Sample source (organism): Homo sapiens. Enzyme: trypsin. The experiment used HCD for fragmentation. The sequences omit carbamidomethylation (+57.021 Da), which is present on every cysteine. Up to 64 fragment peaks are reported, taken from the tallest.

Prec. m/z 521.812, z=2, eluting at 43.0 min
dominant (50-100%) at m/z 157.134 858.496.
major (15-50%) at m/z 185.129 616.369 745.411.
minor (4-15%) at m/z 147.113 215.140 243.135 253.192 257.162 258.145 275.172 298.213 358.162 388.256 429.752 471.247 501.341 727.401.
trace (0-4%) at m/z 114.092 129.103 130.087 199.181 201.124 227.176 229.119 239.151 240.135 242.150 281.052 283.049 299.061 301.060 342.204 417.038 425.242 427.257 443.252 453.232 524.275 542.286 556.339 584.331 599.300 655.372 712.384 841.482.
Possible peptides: {"AIIEN(+0.98)LIQK": "99%"}
Modified residues: deamidation on N5
Calculated mass: 1041.6070 Da
Share of listed intensity explained: 94%
From protein: Carboxypeptidase D (CPD, O75976)
Measured neutral mass: 1041.609 Da
Explained peaks: {"y1-18": 129.103, "y1-17": 130.087, "y1": 147.113, "a2": 157.134, "b2": 185.129, "internal II-28": 199.181, "internal N(+0.98)L-28": 201.124, "internal IE-28": 215.140, "internal II": 227.176, "internal N(+0.98)L": 229.119, "internal IQ": 242.150, "internal IE": 243.135, "y2-18": 257.162, "y2-17": 258.145, "y2": 275.172, "b3": 298.213, "internal N(+0.98)LI": 342.204, "internal IEN(+0.98)": 358.162, "y3": 388.256, "b4": 427.257, "y7^2+": 429.752, "internal IIEN(+0.98)": 471.247, "y4": 501.341, "b5-18": 524.275, "b5": 542.286, "y5": 616.369, "b6": 655.372, "y6-18": 727.401, "y6": 745.411, "y7": 858.496}